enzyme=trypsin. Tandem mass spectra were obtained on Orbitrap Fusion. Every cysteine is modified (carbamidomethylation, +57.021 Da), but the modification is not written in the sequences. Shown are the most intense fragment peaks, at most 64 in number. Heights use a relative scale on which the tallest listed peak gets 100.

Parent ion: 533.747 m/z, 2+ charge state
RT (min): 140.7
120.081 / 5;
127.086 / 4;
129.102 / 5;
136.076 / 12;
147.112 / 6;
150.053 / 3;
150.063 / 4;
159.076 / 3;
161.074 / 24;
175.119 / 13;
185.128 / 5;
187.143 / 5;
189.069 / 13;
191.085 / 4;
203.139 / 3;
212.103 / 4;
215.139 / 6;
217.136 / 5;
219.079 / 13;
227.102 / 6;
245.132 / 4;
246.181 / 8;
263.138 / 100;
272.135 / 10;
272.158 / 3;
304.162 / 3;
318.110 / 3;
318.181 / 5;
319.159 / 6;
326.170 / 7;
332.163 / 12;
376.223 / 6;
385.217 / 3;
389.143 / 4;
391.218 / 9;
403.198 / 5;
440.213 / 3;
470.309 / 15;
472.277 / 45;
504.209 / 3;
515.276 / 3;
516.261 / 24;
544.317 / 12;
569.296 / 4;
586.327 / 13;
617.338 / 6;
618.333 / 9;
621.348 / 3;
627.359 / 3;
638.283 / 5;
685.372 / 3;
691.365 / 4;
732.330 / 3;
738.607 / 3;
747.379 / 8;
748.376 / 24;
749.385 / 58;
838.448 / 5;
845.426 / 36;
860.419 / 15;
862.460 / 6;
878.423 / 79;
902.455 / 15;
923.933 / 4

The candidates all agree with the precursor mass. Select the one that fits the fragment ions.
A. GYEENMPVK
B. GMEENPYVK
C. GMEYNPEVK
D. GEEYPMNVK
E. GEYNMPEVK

Choice C, GMEYNPEVK. Number of matched b and y ions: 2 for A, 6 for B, 8 for C, 2 for D and 3 for E.

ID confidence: 0.99
Matched peaks: 878.423 y7, 749.385 y6, 472.277 y4, 161.074 a2, 860.419 y7-H2O, 189.069 b2, 586.327 y5, 136.076 immonium Y, 246.181 y2, 326.170 internal PEV, 147.112 y1, 129.102 y1-H2O, 569.296 y5-NH3, 318.110 b3, 440.213 internal NPEV, 504.209 internal EYNP